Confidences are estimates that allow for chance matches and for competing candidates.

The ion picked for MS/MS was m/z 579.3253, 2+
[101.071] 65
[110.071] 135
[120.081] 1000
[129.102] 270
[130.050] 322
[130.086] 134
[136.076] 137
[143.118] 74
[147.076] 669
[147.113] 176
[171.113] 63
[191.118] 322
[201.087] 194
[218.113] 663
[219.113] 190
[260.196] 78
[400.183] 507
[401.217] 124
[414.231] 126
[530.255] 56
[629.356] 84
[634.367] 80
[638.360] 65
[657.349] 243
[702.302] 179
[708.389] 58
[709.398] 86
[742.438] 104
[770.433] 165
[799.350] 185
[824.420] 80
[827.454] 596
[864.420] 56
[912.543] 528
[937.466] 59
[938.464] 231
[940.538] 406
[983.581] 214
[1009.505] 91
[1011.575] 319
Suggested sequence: RLAC(cam)GVIGIAQ (very high)
Mods: carbamidomethylation on C4; Chemical formula: C49H88N16O14S; Theoretical neutral mass: 1156.6387 Da; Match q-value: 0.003; Residues the ladder does not order: R1-V6
Peak identities:
147.076  y1
218.113  y2
657.349  b6
770.433  b7
827.454  b8
414.231  b8++
940.538  b9
1011.575  b10
130.050  y1-NH3
201.087  y2-NH3
629.356  a6
742.438  a7
912.543  a9
983.581  a10
143.118  internal IG-CO
171.113  internal IG
101.071  imm Q

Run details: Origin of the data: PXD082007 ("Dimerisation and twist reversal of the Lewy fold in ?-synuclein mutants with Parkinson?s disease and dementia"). The analysed material came from Homo sapiens. Sample details: material: brain; extract: sarkosyl-insoluble fraction; method: label-free LC-MS/MS, Q Exactive Plus. Digestion: trypsin. Which fragmentation method? HCD.